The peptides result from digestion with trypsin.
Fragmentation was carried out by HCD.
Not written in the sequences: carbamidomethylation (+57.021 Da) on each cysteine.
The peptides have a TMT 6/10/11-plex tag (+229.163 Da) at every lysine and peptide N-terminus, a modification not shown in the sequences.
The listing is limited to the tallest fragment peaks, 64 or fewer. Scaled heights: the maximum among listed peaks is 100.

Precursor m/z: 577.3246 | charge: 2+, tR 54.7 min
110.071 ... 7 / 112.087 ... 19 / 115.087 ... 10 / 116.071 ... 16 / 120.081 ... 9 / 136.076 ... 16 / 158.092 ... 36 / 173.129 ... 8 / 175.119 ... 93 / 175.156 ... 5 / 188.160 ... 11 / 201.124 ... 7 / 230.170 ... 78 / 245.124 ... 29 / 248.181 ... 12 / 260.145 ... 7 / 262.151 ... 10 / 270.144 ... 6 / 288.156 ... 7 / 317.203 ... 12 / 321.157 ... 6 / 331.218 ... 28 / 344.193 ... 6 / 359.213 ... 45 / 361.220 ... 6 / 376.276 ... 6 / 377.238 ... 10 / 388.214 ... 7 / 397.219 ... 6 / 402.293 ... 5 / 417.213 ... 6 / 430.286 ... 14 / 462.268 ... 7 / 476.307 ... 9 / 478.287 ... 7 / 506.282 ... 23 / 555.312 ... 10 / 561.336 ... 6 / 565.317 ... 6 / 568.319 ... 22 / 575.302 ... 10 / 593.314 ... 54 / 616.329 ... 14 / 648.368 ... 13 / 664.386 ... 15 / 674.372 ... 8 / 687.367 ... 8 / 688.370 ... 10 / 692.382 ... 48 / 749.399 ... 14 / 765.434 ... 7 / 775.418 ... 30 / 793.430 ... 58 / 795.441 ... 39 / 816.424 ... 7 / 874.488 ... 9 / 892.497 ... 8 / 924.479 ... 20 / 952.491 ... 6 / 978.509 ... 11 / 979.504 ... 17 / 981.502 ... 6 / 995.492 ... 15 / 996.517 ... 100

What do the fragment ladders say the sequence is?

Precursor m/z = 577.3246, charge = 2+, neutral mass = 1152.635 Da.

Start at 19.018 (water plus a proton) and follow the y series from the C-terminus:
y1 175.119: +156.101 = R
y2 262.151: +87.032 = S
y3 361.220: +99.069 = V
y4 462.268: +101.048 = T
y5 561.336: +99.068 = V
y6 648.368: +87.032 = S
y7 795.441: +147.073 = F
The whole peptide (MH+) lies 358.20 above the last y ion, matching E with the terminal +229.16

b series read N-terminus first; origin at a proton (1.007):
b1 359.213: +358.206 = E with the terminal +229.16
b2 506.282: +147.069 = F
b3 593.314: +87.032 = S
b4 692.382: +99.068 = V
b5 793.430: +101.048 = T
b6 892.497: +99.067 = V
Remainder from the last b ion to MH+ minus water: 243.13 = a gap (could be R + S, in either order)

Matched to EFSVTVSR, 1152.634 Da calc.

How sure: 99%
Annotated peaks:
R-NH3 immonium	112.087
F immonium	120.081
y1-NH3	158.092
int. VT-CO	173.129
y1	175.119
int. VT	201.124
tag ion	230.170
y2-NH3	245.124
y2	262.151
int. SVT-H2O	270.144
int. SVT	288.156
a1	331.218
y3-NH3	344.193
b1	359.213
y3	361.220
y4	462.268
a2	478.287
b2	506.282
y5	561.336
a3	565.317
prec-H2O^2	568.319
b3-H2O	575.302
b3	593.314
y6	648.368
a4	664.386
b4-H2O	674.372
b4	692.382
a5	765.434
b5-H2O	775.418
b5	793.430
y7	795.441
b6-H2O	874.488
b6	892.497